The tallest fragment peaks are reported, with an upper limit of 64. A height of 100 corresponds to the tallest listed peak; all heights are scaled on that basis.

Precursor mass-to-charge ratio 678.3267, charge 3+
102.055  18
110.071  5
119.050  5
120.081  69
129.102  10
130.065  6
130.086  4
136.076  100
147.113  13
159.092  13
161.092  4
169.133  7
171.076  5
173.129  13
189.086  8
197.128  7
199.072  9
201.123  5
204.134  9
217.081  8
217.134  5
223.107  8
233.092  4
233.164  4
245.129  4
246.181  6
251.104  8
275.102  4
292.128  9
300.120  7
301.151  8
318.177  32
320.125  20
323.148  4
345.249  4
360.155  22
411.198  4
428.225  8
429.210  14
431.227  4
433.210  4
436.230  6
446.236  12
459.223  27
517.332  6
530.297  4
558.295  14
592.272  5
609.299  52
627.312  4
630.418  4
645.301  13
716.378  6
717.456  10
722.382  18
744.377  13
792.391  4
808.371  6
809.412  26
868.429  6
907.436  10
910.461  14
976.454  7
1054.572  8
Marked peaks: 147.113 [y1] | 204.134 [y2] | 318.177 [y3] | 446.236 [y4] | 609.299 [y5] | 722.382 [y6] | 809.412 [y7] | 910.461 [y8] | 645.301 [y11²⁺] | 197.128 [b2] | 459.223 [b4] | 558.295 [b5] | 744.377 [b6] | 907.436 [b7] | 129.102 [y1-H2O] | 130.086 [y1-NH3] | 301.151 [y3-NH3] | 428.225 [y4-H2O] | 429.210 [y4-NH3] | 592.272 [y5-NH3] | 792.391 [y7-NH3] | 976.454 [b8-H2O] | 169.133 [a2] | 431.227 [a4] | 530.297 [a5] | 716.378 [a6] | 161.092 [internal TS-CO] | 171.076 [internal TS-H2O] | 173.129 [internal SL-CO] | 189.086 [internal TS] | 199.072 [internal SE-H2O] | 201.123 [internal SL] | 217.081 [internal SE] | 217.134 [internal PF-CO] | 223.107 [internal YS-CO] | 233.092 [internal YS-H2O] | 245.129 [internal PF] | 251.104 [internal YS] | 292.128 [internal YQ] | 360.155 [internal PFD] | 808.371 [internal PFDVWY] | 102.055 [Imm-E] | 120.081 [Imm-F] | 136.076 [Imm-Y] | 159.092 [Imm-W]
Call: VPFDVWYSETSLYQNGK, almost certain
Molecular formula: C95H133N21O29 | Theoretical neutral mass: 2031.9578 Da | Matched intensity: 85% | Cleavages seen: 13 of 16 | Organism: Bacillus subtilis

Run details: Taxonomy: Bacillus subtilis subsp. subtilis str. 168. Experimental condition: strain: 168. Proteins were cut into peptides with trypsin. Acquisition instrument: Q Exactive.